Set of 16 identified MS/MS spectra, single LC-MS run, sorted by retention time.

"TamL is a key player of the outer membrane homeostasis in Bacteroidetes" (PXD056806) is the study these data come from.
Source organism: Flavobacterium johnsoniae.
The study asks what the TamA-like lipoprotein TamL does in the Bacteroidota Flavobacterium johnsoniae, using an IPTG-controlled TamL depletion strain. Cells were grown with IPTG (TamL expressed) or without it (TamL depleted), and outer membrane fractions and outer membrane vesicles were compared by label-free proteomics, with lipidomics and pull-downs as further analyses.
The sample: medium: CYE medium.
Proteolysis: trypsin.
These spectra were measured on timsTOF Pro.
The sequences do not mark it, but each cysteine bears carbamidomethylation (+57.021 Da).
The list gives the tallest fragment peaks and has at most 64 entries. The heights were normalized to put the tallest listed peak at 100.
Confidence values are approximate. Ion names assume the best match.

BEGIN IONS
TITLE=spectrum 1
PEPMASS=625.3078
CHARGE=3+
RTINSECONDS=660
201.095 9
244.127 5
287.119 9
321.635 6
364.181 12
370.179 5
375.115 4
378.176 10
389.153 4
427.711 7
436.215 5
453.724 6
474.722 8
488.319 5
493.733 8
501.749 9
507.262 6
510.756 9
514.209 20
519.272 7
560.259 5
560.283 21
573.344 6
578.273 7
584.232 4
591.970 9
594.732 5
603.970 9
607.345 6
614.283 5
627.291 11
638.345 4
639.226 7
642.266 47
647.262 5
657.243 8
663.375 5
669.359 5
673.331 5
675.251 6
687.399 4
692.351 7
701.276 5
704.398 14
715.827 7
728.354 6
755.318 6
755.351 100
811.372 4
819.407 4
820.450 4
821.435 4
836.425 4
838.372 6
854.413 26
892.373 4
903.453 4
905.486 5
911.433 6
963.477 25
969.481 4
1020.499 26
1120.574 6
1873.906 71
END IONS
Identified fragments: b8 (755.35) | precursor (1873.91) | b7 (642.27) | b9 (854.41) | y11 (1020.50) | y10 (963.48) | y12++ (560.28) | b5 (514.21) | y7 (704.40) | b8++ (378.18) | precursor-CH4SO+++ (603.97) | y11++ (510.76) | y11-H2O++ (501.75) | b9++ (427.71) | b7++ (321.64) | y9++ (453.72) | b10 (911.43) | TAA internal (244.13) | y5 (488.32) | GSDD internal (375.12) | b9-H2O (836.43) | y8 (819.41)
Sequence: TM(ox)GHAGAIVGGSDDTAAAKK - 90%

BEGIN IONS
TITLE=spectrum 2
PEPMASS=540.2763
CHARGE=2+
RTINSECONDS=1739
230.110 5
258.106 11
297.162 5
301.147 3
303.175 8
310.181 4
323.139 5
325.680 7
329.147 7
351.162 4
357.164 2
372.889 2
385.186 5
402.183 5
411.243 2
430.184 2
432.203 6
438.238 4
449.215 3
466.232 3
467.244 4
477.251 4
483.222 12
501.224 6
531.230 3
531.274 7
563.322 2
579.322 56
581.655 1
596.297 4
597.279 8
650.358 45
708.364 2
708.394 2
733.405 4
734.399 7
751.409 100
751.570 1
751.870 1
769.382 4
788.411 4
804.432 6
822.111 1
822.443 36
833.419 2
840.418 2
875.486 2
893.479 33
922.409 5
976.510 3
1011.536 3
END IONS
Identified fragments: y7 (751.41) | y5 (579.32) | y6 (650.36) | y8 (822.44) | y9 (893.48) | b6-H2O (483.22) | b3 (258.11) | y3 (303.18) | b4 (329.15) | precursor-H2O++ (531.27) | y6++ (325.68) | y8-H2O (804.43) | b6 (501.22) | a3 (230.11) | b7-H2O (596.30) | y9-H2O++ (438.24) | y7-H2O (733.41) | a4 (301.15) | y4-NH3 (449.22) | y4 (466.23) | b5 (430.18) | y9-H2O (875.49)
Sequence: DAAATAIYGAR - 99%

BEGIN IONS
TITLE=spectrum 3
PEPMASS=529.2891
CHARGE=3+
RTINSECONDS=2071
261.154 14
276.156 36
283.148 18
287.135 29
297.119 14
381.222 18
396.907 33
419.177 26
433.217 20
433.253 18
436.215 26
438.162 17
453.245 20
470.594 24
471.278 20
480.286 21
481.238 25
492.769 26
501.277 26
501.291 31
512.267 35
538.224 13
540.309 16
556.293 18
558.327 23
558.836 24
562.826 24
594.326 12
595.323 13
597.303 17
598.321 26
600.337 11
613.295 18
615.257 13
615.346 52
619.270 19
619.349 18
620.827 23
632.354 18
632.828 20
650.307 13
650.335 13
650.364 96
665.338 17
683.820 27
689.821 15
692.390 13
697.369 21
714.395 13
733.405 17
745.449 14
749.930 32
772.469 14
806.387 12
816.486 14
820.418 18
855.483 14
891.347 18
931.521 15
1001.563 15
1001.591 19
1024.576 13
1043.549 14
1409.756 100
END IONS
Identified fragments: y13-H2O (1409.76) | y12++ (650.36) | y2 (276.16) | y9++ (501.29) | b3 (287.14) | y9-NH3++ (492.77) | y9 (1001.56) | y6 (745.45) | y7 (816.49) | y13++ (714.40)
Sequence: SAQANLANAKLEVEK - 90%

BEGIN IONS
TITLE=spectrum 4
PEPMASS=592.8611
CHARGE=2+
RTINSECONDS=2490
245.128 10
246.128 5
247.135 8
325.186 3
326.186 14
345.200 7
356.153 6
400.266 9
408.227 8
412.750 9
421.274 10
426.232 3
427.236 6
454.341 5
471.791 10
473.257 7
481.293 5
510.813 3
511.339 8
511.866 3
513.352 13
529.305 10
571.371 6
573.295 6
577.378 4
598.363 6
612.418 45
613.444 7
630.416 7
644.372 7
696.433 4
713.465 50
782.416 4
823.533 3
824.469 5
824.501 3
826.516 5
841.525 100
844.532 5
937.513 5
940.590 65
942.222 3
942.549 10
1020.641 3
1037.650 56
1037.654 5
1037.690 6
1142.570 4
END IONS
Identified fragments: y7 (841.53) | y8 (940.59) | y9 (1037.65) | y6 (713.47) | y5 (612.42) | b3-H2O (326.19) | y4 (513.35) | b2 (245.13) | y3 (400.27) | y7-NH3++ (412.75) | b5 (573.30) | y6-NH3 (696.43) | y7-NH3 (824.50) | PVQT internal (426.23) | PVQ internal (325.19)
Sequence: FPVQTVIRPK - 99%

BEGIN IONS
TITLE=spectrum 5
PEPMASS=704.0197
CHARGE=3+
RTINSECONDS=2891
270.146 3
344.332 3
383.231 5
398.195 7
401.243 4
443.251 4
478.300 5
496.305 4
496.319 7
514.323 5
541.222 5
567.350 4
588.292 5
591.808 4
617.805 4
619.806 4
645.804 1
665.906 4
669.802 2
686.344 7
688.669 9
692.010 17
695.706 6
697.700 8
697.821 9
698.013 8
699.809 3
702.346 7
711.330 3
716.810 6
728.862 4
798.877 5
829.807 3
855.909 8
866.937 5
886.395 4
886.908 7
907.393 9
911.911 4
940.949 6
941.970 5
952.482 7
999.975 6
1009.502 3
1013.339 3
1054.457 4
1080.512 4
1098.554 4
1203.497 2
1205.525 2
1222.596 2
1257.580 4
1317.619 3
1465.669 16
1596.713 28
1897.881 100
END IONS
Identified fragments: y17 (1897.88) | y14 (1596.71) | y13 (1465.67) | y12++ (697.82) | precursor-H2O+++ (698.01) | y8 (952.48) | b5-H2O (496.32) | b5 (514.32) | y14++ (798.88) | b4-H2O (383.23) | b4 (401.24) | y11++ (617.81) | y9 (1009.50)
Sequence: VISTLMACPQGNKEGEFTK - 90%

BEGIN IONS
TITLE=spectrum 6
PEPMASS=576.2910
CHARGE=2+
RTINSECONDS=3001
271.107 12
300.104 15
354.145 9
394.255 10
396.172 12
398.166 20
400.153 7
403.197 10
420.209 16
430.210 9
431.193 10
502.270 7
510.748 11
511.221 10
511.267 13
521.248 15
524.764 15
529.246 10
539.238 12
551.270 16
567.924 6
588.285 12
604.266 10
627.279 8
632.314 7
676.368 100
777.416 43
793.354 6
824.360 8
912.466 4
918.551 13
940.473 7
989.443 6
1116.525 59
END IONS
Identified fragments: y6 (676.37) | y7 (777.42) | y9-NH3++ (510.75) | PADF internal (431.19) | b6-NH3 (627.28) | y8 (940.47)
Sequence: NPYTPADFVK - 90%

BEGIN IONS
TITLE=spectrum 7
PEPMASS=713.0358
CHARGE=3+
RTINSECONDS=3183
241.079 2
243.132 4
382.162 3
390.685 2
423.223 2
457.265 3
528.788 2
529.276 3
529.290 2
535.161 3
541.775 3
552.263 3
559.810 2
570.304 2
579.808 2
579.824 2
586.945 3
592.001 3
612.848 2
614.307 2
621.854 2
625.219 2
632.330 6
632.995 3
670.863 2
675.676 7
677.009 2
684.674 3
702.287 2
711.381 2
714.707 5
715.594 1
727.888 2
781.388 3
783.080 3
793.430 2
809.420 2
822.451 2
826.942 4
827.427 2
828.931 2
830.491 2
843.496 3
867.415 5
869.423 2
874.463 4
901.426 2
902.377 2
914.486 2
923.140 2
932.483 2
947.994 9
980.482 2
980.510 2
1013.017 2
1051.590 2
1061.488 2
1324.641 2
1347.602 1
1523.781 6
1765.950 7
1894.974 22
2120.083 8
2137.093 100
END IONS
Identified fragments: precursor (2137.09) | y16 (1894.97) | y16++ (947.99) | y15 (1765.95) | y13 (1523.78) | y16+++ (632.33) | y7 (867.42) | b2 (243.13) | y15-H2O++ (874.46) | y4 (552.26) | y6++ (390.69) | b12-NH3++ (670.86) | b10-H2O++ (570.30) | y8 (980.48) | y3 (423.22) | b9++ (528.79) | y11 (1324.64) | b5 (614.31) | b14++ (793.43)
Sequence: LEELEAKKDTLSVEEFEK - 99%

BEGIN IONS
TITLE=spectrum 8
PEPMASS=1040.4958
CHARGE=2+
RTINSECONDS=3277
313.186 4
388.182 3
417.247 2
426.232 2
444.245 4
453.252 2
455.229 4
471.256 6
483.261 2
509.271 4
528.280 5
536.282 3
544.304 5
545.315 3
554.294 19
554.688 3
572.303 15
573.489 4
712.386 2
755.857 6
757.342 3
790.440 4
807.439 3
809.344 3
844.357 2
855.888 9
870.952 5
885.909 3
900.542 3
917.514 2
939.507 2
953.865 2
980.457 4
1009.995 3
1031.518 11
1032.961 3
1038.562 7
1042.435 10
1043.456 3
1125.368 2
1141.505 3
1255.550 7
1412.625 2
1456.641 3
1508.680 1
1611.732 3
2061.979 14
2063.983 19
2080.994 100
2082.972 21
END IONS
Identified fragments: b6-H2O (554.29) | b6 (572.30) | y9 (1042.44) | y16++ (855.89) | b11 (1038.56) | y11 (1255.55) | b5 (471.26) | b3 (313.19) | QGTT internal (388.18) | y10 (1141.51) | b9-H2O (807.44) | b5-H2O (453.25) | y14 (1508.68)
Sequence: ALQGTTPGVNVSFNSGNM(ox)NR - 90%

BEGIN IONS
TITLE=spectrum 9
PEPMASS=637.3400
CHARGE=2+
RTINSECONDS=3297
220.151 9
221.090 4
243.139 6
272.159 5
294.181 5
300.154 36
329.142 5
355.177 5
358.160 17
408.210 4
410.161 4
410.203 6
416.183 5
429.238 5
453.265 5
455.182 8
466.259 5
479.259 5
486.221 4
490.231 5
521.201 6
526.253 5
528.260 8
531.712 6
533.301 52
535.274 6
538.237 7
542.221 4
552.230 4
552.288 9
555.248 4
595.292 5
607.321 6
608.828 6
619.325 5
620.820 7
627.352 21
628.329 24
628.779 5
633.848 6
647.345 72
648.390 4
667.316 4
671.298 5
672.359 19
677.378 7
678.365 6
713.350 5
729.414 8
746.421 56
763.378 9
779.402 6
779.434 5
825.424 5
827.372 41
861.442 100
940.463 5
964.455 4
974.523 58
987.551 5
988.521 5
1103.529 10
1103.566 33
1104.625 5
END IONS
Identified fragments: y8 (861.44) | y6 (647.35) | y9 (974.52) | y7 (746.42) | y5 (533.30) | b3 (300.15) | y10 (1103.57) | precursor-H2O++ (628.33) | EID internal (358.16) | y10++ (552.29) | b5 (528.26) | y11++ (608.83) | DVN internal (329.14) | a3 (272.16)
Sequence: GIEIDVNGSITR - 99%

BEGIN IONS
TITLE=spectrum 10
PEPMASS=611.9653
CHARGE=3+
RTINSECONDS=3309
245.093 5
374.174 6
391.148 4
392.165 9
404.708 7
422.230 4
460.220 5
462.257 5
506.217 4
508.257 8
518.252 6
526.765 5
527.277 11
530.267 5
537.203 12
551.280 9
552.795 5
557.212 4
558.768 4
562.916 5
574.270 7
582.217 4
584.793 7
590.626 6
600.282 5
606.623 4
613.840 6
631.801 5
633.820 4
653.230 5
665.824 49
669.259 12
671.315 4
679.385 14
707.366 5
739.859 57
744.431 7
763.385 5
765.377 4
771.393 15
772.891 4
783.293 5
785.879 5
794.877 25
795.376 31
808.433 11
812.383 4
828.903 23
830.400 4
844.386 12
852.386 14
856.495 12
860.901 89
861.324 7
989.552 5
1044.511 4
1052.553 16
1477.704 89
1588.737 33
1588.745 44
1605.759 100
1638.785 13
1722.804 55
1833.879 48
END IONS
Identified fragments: y12 (1605.76) | y11 (1477.70) | y13++ (860.90) | y10++ (665.82) | precursor (1833.88) | y12-NH3 (1588.74) | y12-NH3++ isotope (795.38) | y12-NH3++ (794.88) | y13-CH4SO++ (828.90) | y8 (1052.55) | y5 (679.39) | y13-NH3++ (852.39) | b13++ (844.39) | y6 (808.43) | y4 (551.28) | y6++ (404.71) | y13+++ (574.27) | MIE internal (374.17) | y10-CH4SO++ (633.82)
Sequence: IDQFYDMIEKEM(ox)KK - 99%

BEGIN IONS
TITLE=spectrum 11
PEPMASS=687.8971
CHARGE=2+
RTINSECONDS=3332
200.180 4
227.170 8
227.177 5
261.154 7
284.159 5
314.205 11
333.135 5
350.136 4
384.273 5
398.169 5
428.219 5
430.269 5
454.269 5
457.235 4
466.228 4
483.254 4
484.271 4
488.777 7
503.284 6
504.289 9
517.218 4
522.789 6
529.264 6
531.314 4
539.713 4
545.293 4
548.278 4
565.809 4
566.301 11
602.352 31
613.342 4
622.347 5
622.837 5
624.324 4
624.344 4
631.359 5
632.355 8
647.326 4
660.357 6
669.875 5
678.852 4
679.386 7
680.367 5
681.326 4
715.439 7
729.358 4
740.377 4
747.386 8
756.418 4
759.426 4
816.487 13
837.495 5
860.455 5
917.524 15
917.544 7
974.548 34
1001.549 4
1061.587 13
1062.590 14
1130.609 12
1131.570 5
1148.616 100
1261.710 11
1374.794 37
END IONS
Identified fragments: y11 (1148.62) | precursor (1374.79) | y9 (974.55) | y5 (602.35) | y8 (917.52) | y10 isotope (1062.59) | y7 (816.49) | y10 (1061.59) | y11-H2O (1130.61) | y12 (1261.71) | b3 (314.21) | y11-NH3++ (566.30) | y2 (261.15) | precursor-NH3++ (679.39) | y6 (715.44) | b7 (660.36) | y4 (503.28) | y10-NH3++ (522.79) | y12-NH3++ (622.84) | y12-H2O++ (622.35) | b2 (227.18) | y11-NH3 (1131.57) | y12++ (631.36) | y11-H2O++ (565.81) | b10 (1001.55)
Sequence: ILSSGTTIVELNK - 99%

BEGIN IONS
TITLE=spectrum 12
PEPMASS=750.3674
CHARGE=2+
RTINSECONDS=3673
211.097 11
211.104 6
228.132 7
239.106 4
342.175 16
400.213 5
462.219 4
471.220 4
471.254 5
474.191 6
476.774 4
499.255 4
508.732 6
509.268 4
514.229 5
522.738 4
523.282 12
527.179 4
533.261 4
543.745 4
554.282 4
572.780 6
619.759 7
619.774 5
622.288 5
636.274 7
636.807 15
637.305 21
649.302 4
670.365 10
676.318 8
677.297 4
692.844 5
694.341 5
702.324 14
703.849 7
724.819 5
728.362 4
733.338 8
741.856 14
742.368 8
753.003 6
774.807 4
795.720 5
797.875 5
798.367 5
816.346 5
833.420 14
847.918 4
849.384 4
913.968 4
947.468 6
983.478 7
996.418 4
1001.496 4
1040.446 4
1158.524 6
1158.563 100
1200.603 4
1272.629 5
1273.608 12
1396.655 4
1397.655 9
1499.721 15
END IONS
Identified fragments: y9 (1158.56) | y10++ isotope (637.31) | b3 (342.18) | y10++ (636.81) | y6 (833.42) | precursor-NH3++ (741.86) | y4 (523.28) | y5 (670.37) | b2 (228.13) | y7 (947.47) | b2-NH3 (211.10) | b6-H2O (649.30) | y8-NH3++ (522.74)
Sequence: NLNPNNYFNVYK - 99%

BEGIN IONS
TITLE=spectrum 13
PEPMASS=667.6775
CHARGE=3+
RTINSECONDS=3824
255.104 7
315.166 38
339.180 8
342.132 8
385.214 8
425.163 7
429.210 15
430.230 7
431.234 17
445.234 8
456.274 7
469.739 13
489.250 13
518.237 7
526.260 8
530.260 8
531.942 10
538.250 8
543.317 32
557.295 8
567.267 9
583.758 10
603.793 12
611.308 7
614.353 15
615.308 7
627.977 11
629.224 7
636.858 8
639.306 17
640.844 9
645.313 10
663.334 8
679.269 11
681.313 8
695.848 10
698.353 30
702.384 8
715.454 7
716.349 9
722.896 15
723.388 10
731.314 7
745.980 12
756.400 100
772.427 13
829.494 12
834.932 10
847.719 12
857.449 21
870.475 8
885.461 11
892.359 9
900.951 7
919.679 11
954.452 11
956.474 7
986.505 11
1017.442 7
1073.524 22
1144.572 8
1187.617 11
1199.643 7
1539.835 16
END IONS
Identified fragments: y7 (756.40) | b3 (315.17) | b8-H2O (698.35) | y10 (1073.52) | y8 (857.45) | y4 (431.23) | y9 (986.51) | y17-H2O++ (834.93) | b8 (716.35) | b12 (1144.57) | b6 (530.26) | b7-H2O (611.31) | y18++ (900.95)
Sequence: SINASGVSVISETPDIANAR - 90%

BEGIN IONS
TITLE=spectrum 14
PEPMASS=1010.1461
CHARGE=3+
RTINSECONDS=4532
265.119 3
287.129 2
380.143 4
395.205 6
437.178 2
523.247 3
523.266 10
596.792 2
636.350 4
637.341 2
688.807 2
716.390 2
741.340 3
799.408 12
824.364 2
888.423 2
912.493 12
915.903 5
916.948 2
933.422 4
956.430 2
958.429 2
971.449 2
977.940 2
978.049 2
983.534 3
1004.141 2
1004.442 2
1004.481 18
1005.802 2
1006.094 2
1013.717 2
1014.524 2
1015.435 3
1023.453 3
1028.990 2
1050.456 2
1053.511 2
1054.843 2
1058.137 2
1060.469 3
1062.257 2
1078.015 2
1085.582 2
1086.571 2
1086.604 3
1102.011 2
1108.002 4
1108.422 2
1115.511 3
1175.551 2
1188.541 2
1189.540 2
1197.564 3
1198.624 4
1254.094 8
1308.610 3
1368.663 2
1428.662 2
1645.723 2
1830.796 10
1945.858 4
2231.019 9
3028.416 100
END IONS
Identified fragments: precursor (3028.42) | precursor-NH3+++ (1004.48) | y8 (912.49) | y7 (799.41) | y5 (523.27) | b15 (1830.80) | y3 (395.21) | b15++ (915.90) | y11 (1198.62) | b3 (380.14) | y6 (636.35) | y9 (983.53) | b23-H2O++ (1308.61) | a2 (265.12) | b19++ (1115.51) | b17++ (1023.45) | b13++ (741.34) | b12-H2O++ (688.81) | precursor-H2O+++ (1004.14) | b18-NH3++ (1050.46) | b10-NH3 (1175.55) | y24++ (1368.66) | b10++ (596.79) | b20-NH3++ (1188.54)
Sequence: YESNINRPAFSDSYWNTALYLGAGYR - 90%

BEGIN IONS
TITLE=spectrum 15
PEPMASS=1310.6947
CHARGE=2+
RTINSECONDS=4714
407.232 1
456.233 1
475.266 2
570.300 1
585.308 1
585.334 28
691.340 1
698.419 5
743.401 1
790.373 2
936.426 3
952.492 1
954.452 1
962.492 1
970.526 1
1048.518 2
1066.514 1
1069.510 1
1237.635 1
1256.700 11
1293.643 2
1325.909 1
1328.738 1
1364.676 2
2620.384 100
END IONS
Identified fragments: precursor (2620.38) | y5 (585.33) | y11 (1256.70) | y6 (698.42) | b9-NH3 (936.43) | b12 (1293.64) | b13 (1364.68) | b10-H2O (1048.52) | b8 (790.37) | b10 (1066.51)
Sequence: SSLSVNMAYINLAPYQAVIPQNVK - 90%

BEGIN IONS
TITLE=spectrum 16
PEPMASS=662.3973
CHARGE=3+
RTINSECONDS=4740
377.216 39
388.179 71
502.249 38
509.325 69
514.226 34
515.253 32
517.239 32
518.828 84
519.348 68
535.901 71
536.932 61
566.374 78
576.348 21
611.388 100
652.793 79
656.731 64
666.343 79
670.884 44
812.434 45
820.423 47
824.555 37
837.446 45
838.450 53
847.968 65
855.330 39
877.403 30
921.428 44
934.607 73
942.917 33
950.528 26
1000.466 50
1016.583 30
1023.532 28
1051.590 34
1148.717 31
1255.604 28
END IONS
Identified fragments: b5 (611.39) | b8 (934.61) | b9-H2O++ (509.33) | precursor-NH3+++ (656.73) | y7-NH3 (820.42) | y7 (837.45) | y9 (1051.59) | y8 (950.53)
Sequence: ERIVLPLLTIQQYALSK - 90%